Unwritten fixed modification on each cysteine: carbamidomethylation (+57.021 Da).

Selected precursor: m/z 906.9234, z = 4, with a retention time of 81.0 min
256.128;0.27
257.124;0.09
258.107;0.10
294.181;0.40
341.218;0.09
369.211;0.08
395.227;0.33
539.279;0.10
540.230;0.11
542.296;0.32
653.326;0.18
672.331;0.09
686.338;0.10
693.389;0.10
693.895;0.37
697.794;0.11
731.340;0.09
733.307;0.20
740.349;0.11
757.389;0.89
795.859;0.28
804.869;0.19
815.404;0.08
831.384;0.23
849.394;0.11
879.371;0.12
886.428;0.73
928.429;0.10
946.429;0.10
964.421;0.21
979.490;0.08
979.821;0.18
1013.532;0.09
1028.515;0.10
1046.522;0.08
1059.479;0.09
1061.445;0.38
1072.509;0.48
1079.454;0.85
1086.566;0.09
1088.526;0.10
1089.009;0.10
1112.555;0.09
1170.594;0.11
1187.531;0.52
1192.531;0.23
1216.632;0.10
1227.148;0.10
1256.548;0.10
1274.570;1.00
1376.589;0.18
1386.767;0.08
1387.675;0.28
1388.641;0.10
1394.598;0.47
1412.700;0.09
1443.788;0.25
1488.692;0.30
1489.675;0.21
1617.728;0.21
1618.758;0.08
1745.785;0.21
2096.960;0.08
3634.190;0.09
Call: EALKDEYDDLSDLTAAQQETLSDWESQFTFK as its M+1 isotope (0.85)
Modifications: none
Molecular formula: C159H235N37O60
Backbone bonds with an ion: 19 of 30
Protein match: Membrane-associated progesterone receptor component 1 (PGRMC1, O00264)
Organism: Homo sapiens
Neutral mass: 3623.664 Da (M+1 peak)
Fragment ions:
257.12	internal QQ
258.11	internal QE
294.18	y2
395.23	y3
539.28	b5-H2O
540.23	b9++
542.30	y4
653.33	y5-NH3
686.34	b6
697.79	b12++
740.35	y6-NH3
757.39	y6
795.86	b14-H2O++
804.87	b14++
831.38	b7-H2O
849.39	b7
886.43	y7
928.43	y15-H2O++
946.43	b8-H2O
964.42	b8
1059.48	b19-H2O++
1061.45	b9-H2O
1072.51	y8
1079.45	b9
1187.53	y9
1192.53	b10
1256.55	y10-H2O
1274.57	y10
1376.59	b12-H2O
1387.68	y11
1394.60	b12
1488.69	y12
1489.68	b13-H2O
1617.73	y13
1745.79	y14

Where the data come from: The sample material stems from Homo sapiens. Lysis, acetone precipitation, two-step trypsin digestion; some samples high-pH fractionated; nano-LC (100 cm column, 3 h gradient) on Orbitrap, data-dependent HCD; MaxQuant SILAC (13C6 Arg/Lys) quantification. The proteins had been digested by trypsin. Fragmentation technique: HCD.